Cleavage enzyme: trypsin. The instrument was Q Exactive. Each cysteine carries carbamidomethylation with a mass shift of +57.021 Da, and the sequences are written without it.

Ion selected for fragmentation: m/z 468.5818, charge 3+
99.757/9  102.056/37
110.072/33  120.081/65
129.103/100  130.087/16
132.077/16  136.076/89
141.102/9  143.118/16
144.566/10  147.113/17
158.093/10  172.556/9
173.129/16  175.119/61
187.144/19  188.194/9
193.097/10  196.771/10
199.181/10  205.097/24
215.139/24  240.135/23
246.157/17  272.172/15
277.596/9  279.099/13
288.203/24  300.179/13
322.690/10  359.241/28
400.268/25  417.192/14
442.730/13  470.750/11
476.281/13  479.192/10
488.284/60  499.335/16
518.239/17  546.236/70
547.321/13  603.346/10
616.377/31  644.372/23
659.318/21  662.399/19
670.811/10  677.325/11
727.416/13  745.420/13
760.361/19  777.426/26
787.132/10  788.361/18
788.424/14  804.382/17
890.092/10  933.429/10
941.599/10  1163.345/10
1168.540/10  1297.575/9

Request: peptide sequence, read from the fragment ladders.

With a charge of 3+, the precursor at m/z 468.5818 amounts to 1402.724 Da as a neutral molecule.

y series, read from the C-terminus, beginning at water plus a proton (19.018):
y1 175.119: +156.101 = R
y2 246.157: +71.038 = A
y3 359.241: +113.084 = L/I
y4 488.284: +129.043 = E
y5 616.377: +128.093 = K
y6 745.420: +129.043 = E
Beyond the last y ion, up to the whole peptide (MH+): 658.31 = residues not identified by this step

b ladder as read from the N-terminus, with a proton (1.007) as the base:
b? 417.192: +416.185 = residues not identified by this step
b? 546.236: +129.044 = E
b? 659.318: +113.082 = L/I
b? 788.361: +129.043 = E

Sequence with mass gaps: <gap 416.185>ELEKELAR. Each L may be isoleucine.

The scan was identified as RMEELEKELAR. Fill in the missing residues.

- RME: calculated 416.184, observed 416.185
Whole peptide: calculated 1402.724 Da, measured 1402.724.

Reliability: confident, 99%
Assigned peaks:
m/z 102.056: imm. E
m/z 158.093: y1-NH3
m/z 175.119: y1
m/z 246.157: y2
m/z 300.179: y5-NH3++
m/z 359.241: y3
m/z 417.192: b3
m/z 488.284: y4
m/z 518.239: a4
m/z 546.236: b4
m/z 616.377: y5
m/z 659.318: b5
m/z 727.416: y6-H2O
m/z 745.420: y6
m/z 760.361: a6
m/z 788.361: b6